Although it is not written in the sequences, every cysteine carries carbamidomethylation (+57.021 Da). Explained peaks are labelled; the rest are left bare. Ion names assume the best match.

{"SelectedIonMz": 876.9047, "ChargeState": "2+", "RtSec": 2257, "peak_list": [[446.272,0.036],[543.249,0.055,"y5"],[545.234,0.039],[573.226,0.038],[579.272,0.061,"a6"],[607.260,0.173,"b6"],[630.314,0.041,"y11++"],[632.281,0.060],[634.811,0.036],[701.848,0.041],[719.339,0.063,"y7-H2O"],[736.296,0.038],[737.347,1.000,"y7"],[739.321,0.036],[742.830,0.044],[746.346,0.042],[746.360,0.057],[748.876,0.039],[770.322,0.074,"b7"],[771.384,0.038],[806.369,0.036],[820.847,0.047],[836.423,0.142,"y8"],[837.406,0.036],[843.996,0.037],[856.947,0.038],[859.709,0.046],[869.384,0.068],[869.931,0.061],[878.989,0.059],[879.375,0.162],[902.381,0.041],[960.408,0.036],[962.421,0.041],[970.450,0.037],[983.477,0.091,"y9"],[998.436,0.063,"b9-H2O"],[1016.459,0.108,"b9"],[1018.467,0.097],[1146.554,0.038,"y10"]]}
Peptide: FDSSGIYFVPPSGDHK
Estimated probability: 90%
Close rivals: none
Error: -11.8 ppm; Matched intensity: 58%; Backbone bonds with an ion: 6 of 15; Residues the ladder does not order: F1-G5, S12-K16

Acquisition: Recorded for this sample: organism: Macaca fascicularis; material: sperm. For digestion, trypsin was used. The mass spectrometer was timsTOF Pro.